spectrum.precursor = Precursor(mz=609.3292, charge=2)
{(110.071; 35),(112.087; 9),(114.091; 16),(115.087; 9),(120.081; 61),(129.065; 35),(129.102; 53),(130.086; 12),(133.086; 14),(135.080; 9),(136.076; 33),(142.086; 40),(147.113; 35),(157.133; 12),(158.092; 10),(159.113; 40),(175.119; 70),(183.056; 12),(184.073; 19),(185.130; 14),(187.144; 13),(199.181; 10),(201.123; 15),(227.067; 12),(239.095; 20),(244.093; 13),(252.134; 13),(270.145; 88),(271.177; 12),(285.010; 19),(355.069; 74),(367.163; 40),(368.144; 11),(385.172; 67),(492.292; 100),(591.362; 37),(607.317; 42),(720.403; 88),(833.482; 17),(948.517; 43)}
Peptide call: [+27.9949]-LQDLLDGFIR
How sure: strong
Mods: formylation on the N-terminus
Formula: C55H88N14O17
Theoretical neutral mass: 1216.6452 Da
Backbone bonds with an ion: 7 of 9
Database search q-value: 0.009
Measured neutral mass: 1216.644 Da
Interpreted peaks: 175.119 -> y1, 492.292 -> y4, 607.317 -> y5, 720.403 -> y6, 833.482 -> y7, 948.517 -> y8, 142.086 -> b1, 270.145 -> b2, 385.172 -> b3, 158.092 -> y1-17, 271.177 -> y2-17, 252.134 -> b2-18, 367.163 -> b3-18, 368.144 -> b3-17, 114.091 -> a1, 244.093 -> int. QD, 112.087 -> imm R-17, 120.081 -> imm F

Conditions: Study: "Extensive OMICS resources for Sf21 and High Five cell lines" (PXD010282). The study covers Spodoptera frugiperda and Trichoplusia ni. Sample conditions: strain: Sf21; material: cells; extract: tryptic peptides, high pH reversed-phase prefractionated; method: MaxQuant Andromeda peak list, HCD FTMS. Protease: trypsin. The software merged each recognised isotope cluster into one peak at charge 1.